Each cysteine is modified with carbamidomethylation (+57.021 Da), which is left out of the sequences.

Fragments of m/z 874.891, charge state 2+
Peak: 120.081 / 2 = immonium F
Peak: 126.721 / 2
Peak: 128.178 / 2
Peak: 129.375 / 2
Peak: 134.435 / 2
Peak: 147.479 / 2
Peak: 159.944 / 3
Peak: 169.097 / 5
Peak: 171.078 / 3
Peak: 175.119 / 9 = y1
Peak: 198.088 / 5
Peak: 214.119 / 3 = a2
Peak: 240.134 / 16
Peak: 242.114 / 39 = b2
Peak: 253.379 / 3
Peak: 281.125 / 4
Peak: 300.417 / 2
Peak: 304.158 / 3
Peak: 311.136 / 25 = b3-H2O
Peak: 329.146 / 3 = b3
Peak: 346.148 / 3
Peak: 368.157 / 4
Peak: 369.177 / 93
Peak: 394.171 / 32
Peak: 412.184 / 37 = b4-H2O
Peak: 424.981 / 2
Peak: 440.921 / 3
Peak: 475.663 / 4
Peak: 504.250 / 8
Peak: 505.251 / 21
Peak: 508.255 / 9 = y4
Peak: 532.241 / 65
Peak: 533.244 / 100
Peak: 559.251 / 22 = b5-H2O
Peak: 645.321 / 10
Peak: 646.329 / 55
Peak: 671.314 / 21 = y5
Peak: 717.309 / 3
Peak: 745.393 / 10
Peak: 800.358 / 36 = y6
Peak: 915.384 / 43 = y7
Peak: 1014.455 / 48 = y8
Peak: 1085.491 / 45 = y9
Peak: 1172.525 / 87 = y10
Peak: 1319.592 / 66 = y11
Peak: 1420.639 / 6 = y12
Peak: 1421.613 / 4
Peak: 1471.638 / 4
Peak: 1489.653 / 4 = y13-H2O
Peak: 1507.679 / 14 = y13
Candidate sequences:
* [+42.0106]-AQSTFSAVDEYGFER	confident
PTMs: acetylation on the N-terminus
Bonds covered: 11 of 14
Protein match: Growth hormone-regulated TBC protein 1 (LOC113492861, A0A7E5VDH9)
Position in protein: 2-16
Protein's organism: Trichoplusia ni
Precursor neutral mass: 1747.767 Da

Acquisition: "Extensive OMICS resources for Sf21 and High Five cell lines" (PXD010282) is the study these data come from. The study covers Spodoptera frugiperda and Trichoplusia ni. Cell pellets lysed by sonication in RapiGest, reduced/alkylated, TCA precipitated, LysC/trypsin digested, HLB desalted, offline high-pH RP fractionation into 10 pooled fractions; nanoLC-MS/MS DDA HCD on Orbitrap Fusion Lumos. Conditions of this sample: strain: High Five; material: cells; extract: tryptic peptides, high pH reversed-phase prefractionated; method: MaxQuant Andromeda peak list, HCD FTMS. Peptides were produced with trypsin as the protease. Processing: isotope clusters collapsed and converted to charge 1; other peaks left as measured.